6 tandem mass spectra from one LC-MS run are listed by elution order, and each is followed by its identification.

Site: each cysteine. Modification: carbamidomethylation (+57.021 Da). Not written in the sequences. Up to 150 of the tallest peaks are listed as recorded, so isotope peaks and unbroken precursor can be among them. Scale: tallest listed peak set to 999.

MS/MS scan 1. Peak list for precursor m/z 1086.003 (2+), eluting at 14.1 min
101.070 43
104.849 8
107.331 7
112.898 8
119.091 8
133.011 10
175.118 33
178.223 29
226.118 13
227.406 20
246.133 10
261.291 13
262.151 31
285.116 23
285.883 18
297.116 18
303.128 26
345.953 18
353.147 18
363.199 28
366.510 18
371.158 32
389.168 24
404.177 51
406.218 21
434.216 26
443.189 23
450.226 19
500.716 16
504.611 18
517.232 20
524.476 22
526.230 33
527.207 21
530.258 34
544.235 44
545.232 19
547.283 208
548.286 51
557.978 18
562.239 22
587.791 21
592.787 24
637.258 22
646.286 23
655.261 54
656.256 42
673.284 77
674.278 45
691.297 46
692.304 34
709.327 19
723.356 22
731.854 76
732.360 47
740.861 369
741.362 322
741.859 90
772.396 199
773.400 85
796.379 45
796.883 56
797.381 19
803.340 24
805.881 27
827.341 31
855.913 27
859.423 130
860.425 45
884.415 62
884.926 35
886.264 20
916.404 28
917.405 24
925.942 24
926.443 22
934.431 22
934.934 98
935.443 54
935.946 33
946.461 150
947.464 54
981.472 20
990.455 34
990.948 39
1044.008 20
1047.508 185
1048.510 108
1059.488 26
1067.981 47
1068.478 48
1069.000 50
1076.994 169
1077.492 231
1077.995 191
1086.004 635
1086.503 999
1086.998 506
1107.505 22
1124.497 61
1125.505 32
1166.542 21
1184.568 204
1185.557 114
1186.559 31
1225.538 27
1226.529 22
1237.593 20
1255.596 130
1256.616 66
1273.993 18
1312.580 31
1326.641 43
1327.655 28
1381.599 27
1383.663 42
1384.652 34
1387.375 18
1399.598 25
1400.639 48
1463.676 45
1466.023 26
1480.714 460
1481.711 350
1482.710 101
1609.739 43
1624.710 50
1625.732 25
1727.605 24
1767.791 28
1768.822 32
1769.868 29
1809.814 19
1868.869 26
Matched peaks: 101.07 immonium Q, 175.12 y1+, 226.12 internal-PQ, 262.15 y2+, 285.12 b3-H2O+, 303.13 b3+, 363.20 y3+, 389.17 internal-TGTE, 404.18 b4+, 434.22 internal-PGAAH, 443.19 b5-H2O+, 450.23 y4+, 530.26 y5-NH3+, 544.24 b6-H2O+, 547.28 y5+, 548.29 y5+ iso1, 562.24 b6+, 592.79 y11++, 673.28 b7-H2O+, 691.30 b7+, 692.30 b7+ iso1, 731.85 y15-H2O++, 732.36 y15-H2O++ iso1, 740.86 y15++, 741.36 y15++ iso1, 741.86 y15++ iso2, 772.40 y7+, 773.40 y7+ iso1, 796.38 y16-H2O++, 796.88 y16-NH3++, 797.38 y16-NH3++ iso1, 827.34 b9-H2O+, 855.91 y17++, 859.42 y8+, 860.43 y8+ iso1, 884.42 y18++, 916.40 b10+, 917.41 b10+ iso1, 925.94 y19-H2O++, 926.44 y19-H2O++ iso1, 934.93 y19++, 935.44 y19++ iso1, 935.95 y19++ iso2, 946.46 y9+, 947.46 y9+ iso1, 990.46 y20-NH3++, 990.95 y20-NH3++ iso1, 1047.51 y10+, 1048.51 y10+ iso1, 1076.99 precursor-H2O++, 1077.49 precursor-H2O++ iso1, 1078.00 precursor-H2O++ iso2, 1086.00 precursor++, 1086.50 precursor++ iso1, 1087.00 precursor++ iso2, 1124.50 b12+, 1125.51 b12+ iso1, 1166.54 y11-H2O+, 1184.57 y11+, 1225.54 b13+, 1237.59 y12-H2O+, 1255.60 y12+, 1312.58 b14+, 1326.64 y13+, 1327.66 y13+ iso1, 1381.60 b15-H2O+, 1383.66 y14+, 1399.60 b15+, 1463.68 y15-NH3+, 1480.71 y15+, 1481.71 y15+ iso1, 1482.71 y15+ iso2, 1609.74 y16+, 1624.71 b17+, 1868.87 y19+
Putative peptide: SSQTGTEPGAAHTSSPQPSTSR [confident]

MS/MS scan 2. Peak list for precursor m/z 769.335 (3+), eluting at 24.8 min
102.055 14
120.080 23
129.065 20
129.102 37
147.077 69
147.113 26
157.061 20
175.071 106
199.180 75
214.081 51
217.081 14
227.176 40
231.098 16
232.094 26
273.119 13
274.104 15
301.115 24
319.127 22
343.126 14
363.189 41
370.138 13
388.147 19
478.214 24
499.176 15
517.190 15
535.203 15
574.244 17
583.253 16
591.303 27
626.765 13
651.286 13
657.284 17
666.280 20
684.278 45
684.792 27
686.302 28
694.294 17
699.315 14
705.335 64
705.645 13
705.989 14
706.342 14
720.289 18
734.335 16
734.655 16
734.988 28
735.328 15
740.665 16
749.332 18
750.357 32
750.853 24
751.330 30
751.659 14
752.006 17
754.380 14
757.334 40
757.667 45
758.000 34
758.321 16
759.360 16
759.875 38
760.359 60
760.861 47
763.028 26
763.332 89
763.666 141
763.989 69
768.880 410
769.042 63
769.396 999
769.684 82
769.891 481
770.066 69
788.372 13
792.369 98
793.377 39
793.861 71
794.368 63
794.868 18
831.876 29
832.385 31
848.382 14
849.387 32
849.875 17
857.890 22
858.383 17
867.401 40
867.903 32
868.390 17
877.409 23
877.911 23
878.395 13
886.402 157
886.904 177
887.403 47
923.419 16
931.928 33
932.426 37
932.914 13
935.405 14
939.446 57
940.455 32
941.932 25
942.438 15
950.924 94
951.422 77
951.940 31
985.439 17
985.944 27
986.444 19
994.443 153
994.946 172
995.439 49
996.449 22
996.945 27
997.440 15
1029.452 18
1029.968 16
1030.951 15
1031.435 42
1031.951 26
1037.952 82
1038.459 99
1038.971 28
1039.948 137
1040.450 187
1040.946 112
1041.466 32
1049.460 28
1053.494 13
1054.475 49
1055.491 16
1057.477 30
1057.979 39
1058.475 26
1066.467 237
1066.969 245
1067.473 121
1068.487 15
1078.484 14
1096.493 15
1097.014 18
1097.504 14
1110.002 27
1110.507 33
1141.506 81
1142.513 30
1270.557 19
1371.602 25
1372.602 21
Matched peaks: 102.06 immonium E, 120.08 immonium F, 129.10 y1-H2O+, 147.08 a2+, 147.11 y1+, 157.06 b2-H2O+, 175.07 b2+, 214.08 b3-H2O+, 217.08 internal-SE, 231.10 y4-NH3++, 232.09 b3+, 273.12 internal-GQS, 274.10 internal-SEG, 301.12 b4-H2O+, 319.13 b4+, 363.19 y3+, 388.15 b5-H2O+, 478.21 y4+, 517.19 b6-H2O+, 535.20 b6+, 574.24 b12-H2O++, 583.25 b12++, 591.30 y5+, 626.77 b13++, 684.28 b14++, 686.30 y12++, 705.34 y6+, 706.34 y6+ iso1, 720.29 b8+, 750.36 y13++, 750.85 y13++ iso1, 763.33 precursor-H2O+++, 763.67 precursor-NH3+++, 792.37 y7+, 793.38 y7+ iso1, 793.86 y14++, 794.37 y14++ iso1, 794.87 y14++ iso2, 849.39 y15-NH3++, 857.89 y15++, 877.41 y16-H2O++, 877.91 y16-H2O++ iso1, 886.40 y16++, 886.90 y16++ iso1, 887.40 y16++ iso2, 935.41 b10+, 939.45 y8+, 940.46 y8+ iso1, 941.93 y17-H2O++, 942.44 y17-H2O++ iso1, 950.92 y17++, 951.42 y17++ iso1, 985.44 y18-H2O++, 985.94 y18-NH3++, 986.44 y18-NH3++ iso1, 994.44 y18++, 994.95 y18++ iso1, 995.44 y18++ iso2, 1037.95 y19++, 1038.46 y19++ iso1, 1054.48 y9+, 1057.48 y20-H2O++, 1057.98 y20-H2O++ iso1, 1058.48 y20-H2O++ iso2, 1066.47 y20++, 1066.97 y20++ iso1, 1067.47 y20++ iso2, 1110.00 y21++, 1110.51 y21++ iso1, 1141.51 y10+, 1142.51 y10+ iso1, 1270.56 y11+, 1371.60 y12+, 1372.60 y12+ iso1
Putative peptide: SSGSSEGQSKTESDFSNLDSEK [confident]

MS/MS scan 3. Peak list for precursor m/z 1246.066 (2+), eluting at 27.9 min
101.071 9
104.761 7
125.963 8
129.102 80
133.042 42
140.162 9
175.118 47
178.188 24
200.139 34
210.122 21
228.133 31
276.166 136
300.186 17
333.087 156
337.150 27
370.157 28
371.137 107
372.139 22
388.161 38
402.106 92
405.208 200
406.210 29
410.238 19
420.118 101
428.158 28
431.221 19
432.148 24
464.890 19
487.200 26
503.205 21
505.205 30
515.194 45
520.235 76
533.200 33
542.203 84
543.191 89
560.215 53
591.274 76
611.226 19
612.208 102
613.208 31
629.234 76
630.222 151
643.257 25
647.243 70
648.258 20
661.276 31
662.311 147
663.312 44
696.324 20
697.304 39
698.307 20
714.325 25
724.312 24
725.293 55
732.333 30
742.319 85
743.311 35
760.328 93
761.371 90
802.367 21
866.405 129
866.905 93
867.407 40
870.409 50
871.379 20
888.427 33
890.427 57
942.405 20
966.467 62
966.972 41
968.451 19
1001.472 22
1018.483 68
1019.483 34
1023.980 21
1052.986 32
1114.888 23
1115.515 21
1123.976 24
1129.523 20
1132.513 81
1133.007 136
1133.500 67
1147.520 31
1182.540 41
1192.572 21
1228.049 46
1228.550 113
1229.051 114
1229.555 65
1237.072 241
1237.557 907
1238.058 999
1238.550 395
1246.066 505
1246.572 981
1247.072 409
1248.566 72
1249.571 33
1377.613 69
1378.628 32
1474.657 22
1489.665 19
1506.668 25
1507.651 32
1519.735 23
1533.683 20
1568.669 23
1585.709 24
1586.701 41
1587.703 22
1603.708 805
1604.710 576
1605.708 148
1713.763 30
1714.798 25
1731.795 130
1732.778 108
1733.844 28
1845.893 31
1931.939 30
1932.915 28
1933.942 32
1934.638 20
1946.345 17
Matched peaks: 101.07 a1+, 133.04 immonium C(cam), 175.12 y1+, 200.14 a2+, 210.12 b2-H2O+, 228.13 b2+, 276.17 y2+, 333.09 internal-CGD, 370.16 b3-H2O+, 371.14 b3-NH3+, 372.14 b3-NH3+ iso1, 388.16 b3+, 405.21 y3+, 406.21 y3+ iso1, 420.12 internal-CGDS, 428.16 b4-NH3+, 503.21 y4-NH3+, 520.24 y4+, 542.20 b5-H2O+, 543.19 b5-NH3+, 560.22 b5+, 591.27 y5+, 629.23 b6-H2O+, 630.22 b6-NH3+, 647.24 b6+, 662.31 y6+, 663.31 y6+ iso1, 732.33 a7+, 742.32 b7-H2O+, 743.31 b7-NH3+, 760.33 b7+, 761.37 y7+, 802.37 y14++, 866.41 y15++, 866.91 y15++ iso1, 867.41 y15++ iso2, 870.41 b8-H2O+, 888.43 b8+, 890.43 y8+, 942.41 b17-NH3++, 966.47 y17++, 966.97 y17++ iso1, 968.45 b9-NH3+, 1001.47 y9-NH3+, 1018.48 y9+, 1019.48 y9+ iso1, 1023.98 y18++, 1123.98 y20-NH3++, 1129.52 y10-H2O+, 1132.51 y20++, 1133.01 y20++ iso1, 1133.50 y20++ iso2, 1147.52 y10+, 1237.07 precursor-H2O++, 1237.56 precursor-NH3++, 1238.06 precursor-NH3++ iso1, 1238.55 precursor-NH3++ iso2, 1246.07 precursor++, 1246.57 precursor++ iso1, 1247.07 precursor++ iso2, 1248.57 y11+, 1249.57 y11+ iso1, 1377.61 y12+, 1378.63 y12+ iso1, 1506.67 y13+, 1585.71 y14-H2O+, 1586.70 y14-NH3+, 1587.70 y14-NH3+ iso1, 1603.71 y14+, 1604.71 y14+ iso1, 1605.71 y14+ iso2, 1713.76 y15-H2O+, 1714.80 y15-NH3+, 1731.80 y15+, 1931.94 y17+
Putative peptide: QVCGDSIKPEETEQEVAADETR [confident]

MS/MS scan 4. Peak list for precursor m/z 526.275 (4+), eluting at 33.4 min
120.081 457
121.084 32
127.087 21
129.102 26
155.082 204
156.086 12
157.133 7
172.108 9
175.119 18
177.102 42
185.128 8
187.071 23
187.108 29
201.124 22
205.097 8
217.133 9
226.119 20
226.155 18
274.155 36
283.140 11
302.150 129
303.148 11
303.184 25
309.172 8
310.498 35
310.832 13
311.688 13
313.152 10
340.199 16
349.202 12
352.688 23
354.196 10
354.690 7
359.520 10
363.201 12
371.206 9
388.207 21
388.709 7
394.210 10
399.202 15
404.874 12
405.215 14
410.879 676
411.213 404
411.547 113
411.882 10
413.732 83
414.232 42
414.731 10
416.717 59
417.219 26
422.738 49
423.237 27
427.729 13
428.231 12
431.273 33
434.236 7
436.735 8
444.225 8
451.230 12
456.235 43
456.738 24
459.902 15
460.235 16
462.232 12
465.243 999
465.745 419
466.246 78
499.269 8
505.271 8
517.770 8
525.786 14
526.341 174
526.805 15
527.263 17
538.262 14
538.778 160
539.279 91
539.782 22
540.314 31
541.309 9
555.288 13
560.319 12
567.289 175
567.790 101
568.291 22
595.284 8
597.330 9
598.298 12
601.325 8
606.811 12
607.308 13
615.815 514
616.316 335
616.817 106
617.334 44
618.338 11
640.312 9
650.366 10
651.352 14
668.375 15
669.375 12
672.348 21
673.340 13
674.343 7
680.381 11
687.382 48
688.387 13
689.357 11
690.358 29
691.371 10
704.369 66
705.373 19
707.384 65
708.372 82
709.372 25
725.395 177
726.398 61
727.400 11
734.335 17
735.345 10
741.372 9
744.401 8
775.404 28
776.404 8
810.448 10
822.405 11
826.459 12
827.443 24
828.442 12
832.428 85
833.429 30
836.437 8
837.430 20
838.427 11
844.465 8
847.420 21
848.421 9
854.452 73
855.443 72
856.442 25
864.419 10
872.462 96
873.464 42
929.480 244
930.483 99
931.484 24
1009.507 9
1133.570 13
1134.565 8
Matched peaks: 120.08 immonium F, 121.08 immonium F iso1, 127.09 internal-GP-CO, 155.08 internal-GP, 156.09 internal-GP iso1, 175.12 y1+, 177.10 internal-GF-CO, 187.07 internal-GE, 201.12 internal-SL, 205.10 internal-GF, 226.12 b5-NH3++, 226.16 internal-PK, 283.14 b3+, 302.15 internal-GFP, 309.17 y6++, 310.50 y10+++, 310.83 y10+++ iso1, 313.15 internal-PGAS, 340.20 internal-GPKG, 352.69 y7++, 354.20 b8-H2O++, 354.69 b8-NH3++, 359.52 y11+++, 363.20 b8++, 388.21 y8++, 388.71 y8++ iso1, 394.21 b4-NH3+, 399.20 internal-PGFP, 405.22 internal-SLGF, 410.88 y13+++, 411.21 y13+++ iso1, 411.55 y13+++ iso2, 411.88 y13+++ iso3, 416.72 y9++, 417.22 y9++ iso1, 427.73 b9-H2O++, 428.23 b9-H2O++ iso1, 431.27 y4+, 436.74 b9++, 451.23 b5-NH3+, 456.24 y10-H2O++, 456.74 y10-H2O++ iso1, 459.90 y14+++, 460.24 y14+++ iso1, 465.24 y10++, 465.75 y10++ iso1, 466.25 y10++ iso2, 527.26 internal-PGFPGA, 538.26 b6-NH3+, 538.78 y11++, 539.28 y11++ iso1, 539.78 y11++ iso2, 540.31 internal-PKGSLG, 555.29 b6+, 560.32 y5+, 567.29 y12++, 567.79 y12++ iso1, 568.29 y12++ iso2, 606.81 y13-H2O++, 607.31 y13-H2O++ iso1, 615.82 y13++, 616.32 y13++ iso1, 616.82 y13++ iso2, 617.33 y6+, 618.34 y6+ iso1, 650.37 b7-H2O+, 651.35 b7-NH3+, 668.38 b7+, 669.38 b7+ iso1, 704.37 y7+, 705.37 y7+ iso1, 707.38 b8-H2O+, 708.37 b8-NH3+, 709.37 b8-NH3+ iso1, 725.40 b8+, 726.40 b8+ iso1, 727.40 b8+ iso2, 775.40 y8+, 776.40 y8+ iso1, 832.43 y9+, 833.43 y9+ iso1, 837.43 y18-H2O++, 844.47 a9+, 854.45 b9-H2O+, 855.44 b9-NH3+, 856.44 b9-NH3+ iso1, 872.46 b9+, 873.46 b9+ iso1, 929.48 y10+, 930.48 y10+ iso1, 931.48 y10+ iso2, 1009.51 b11-NH3+, 1133.57 y12+, 1134.57 y12+ iso1
Putative peptide: QGPKGSLGFPGFPGASGEKGAR [confident]

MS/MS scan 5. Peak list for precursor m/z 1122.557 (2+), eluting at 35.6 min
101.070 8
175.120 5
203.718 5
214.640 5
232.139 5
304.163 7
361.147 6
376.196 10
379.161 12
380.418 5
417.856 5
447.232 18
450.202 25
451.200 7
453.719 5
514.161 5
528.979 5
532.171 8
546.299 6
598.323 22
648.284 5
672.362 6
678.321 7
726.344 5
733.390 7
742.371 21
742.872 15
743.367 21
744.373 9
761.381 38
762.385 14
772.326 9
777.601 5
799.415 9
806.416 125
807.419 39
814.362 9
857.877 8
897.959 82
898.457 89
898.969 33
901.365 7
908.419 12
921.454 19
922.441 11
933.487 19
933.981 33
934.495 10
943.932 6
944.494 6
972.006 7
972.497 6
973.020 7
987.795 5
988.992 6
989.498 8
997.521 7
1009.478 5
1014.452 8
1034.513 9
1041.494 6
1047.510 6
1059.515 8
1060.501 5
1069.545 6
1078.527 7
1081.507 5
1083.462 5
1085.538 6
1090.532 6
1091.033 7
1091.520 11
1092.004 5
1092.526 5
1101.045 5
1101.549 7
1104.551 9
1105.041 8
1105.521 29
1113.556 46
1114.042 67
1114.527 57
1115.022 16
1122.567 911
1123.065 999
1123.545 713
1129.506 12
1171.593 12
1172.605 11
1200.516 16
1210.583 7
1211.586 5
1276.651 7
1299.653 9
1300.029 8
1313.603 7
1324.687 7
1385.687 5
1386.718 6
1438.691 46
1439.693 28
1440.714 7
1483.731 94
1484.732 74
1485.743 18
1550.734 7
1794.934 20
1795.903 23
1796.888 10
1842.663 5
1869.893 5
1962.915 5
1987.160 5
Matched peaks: 101.07 immonium Q, 175.12 y1+, 232.14 y2+, 361.15 b3-H2O+, 376.20 y4+, 379.16 b3+, 447.23 y5+, 450.20 b4+, 546.30 y6+, 733.39 a7+, 742.37 y15++, 742.87 y15++ iso1, 743.37 y15++ iso2, 761.38 b7+, 762.39 b7+ iso1, 806.42 y8+, 807.42 y8+ iso1, 897.96 y18++, 898.46 y18++ iso1, 921.45 y9+, 933.49 y19++, 933.98 y19++ iso1, 988.99 y20-NH3++, 989.50 y20-NH3++ iso1, 997.52 y20++, 1034.51 y10+, 1113.56 precursor-H2O++, 1114.04 precursor-NH3++, 1171.59 y11+, 1172.61 y11+ iso1, 1210.58 b12+, 1211.59 b12+ iso1, 1299.65 y13+, 1438.69 b14+, 1439.69 b14+ iso1, 1483.73 y15+, 1484.73 y15+ iso1, 1485.74 y15+ iso2, 1794.93 y18+
Putative peptide: YSQAPTLPSGAHLDPYVAGSGR [confident]

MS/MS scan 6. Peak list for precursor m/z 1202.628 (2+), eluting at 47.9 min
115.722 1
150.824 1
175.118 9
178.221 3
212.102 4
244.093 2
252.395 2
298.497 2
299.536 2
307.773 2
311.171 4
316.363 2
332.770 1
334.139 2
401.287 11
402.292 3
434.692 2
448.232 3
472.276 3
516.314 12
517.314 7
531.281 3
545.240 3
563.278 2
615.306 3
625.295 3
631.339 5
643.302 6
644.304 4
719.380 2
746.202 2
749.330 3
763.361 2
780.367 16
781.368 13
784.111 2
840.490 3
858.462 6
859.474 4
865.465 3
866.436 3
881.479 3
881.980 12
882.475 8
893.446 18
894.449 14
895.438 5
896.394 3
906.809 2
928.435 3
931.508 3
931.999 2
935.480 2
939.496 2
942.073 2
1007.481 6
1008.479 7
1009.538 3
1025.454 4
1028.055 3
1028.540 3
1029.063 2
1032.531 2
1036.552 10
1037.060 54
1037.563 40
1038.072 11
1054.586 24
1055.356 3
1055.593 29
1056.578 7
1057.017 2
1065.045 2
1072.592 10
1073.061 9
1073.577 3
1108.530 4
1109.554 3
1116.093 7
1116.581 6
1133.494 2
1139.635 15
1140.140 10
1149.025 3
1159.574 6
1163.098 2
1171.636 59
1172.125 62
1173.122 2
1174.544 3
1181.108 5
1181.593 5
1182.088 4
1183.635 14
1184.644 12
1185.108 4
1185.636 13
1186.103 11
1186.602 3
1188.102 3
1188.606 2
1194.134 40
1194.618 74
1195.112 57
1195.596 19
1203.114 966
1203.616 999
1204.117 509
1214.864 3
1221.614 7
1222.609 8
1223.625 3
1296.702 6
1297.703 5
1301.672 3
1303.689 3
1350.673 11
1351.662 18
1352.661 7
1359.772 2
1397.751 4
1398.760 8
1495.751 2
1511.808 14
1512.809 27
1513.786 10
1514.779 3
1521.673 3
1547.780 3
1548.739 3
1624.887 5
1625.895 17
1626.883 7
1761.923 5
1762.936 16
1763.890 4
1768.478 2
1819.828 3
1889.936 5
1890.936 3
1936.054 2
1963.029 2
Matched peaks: 175.12 y1+, 244.09 b3-H2O+, 311.17 internal-PNV, 401.29 y3+, 402.29 y3+ iso1, 448.23 internal-PNVH, 516.31 y4+, 517.31 y4+ iso1, 615.31 a7+, 625.30 b7-H2O+, 631.34 y5+, 643.30 b7+, 644.30 b7+ iso1, 780.37 b8+, 781.37 b8+ iso1, 858.46 y7+, 881.48 y15++, 893.45 b9+, 894.45 b9+ iso1, 1007.48 b10+, 1008.48 b10+ iso1, 1028.06 y18-NH3++, 1036.55 y18++, 1054.59 y9+, 1055.59 y9+ iso1, 1108.53 b11+, 1183.64 y10+, 1184.64 y10+ iso1, 1194.13 precursor-NH3++, 1221.61 b12+, 1222.61 b12+ iso1, 1296.70 y11+, 1297.70 y11+ iso1, 1350.67 b13+, 1397.75 y12+, 1511.81 y13+, 1624.89 y14+, 1761.92 y15+
Putative peptide: SSSAPNVHINTIEPVNIDDLIR [confident]

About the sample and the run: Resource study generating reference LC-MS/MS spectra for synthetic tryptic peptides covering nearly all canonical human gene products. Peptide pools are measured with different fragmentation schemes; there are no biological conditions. The sample: run type: standard. The fragmentation method was HCD. These are synthetic peptides, not a digest.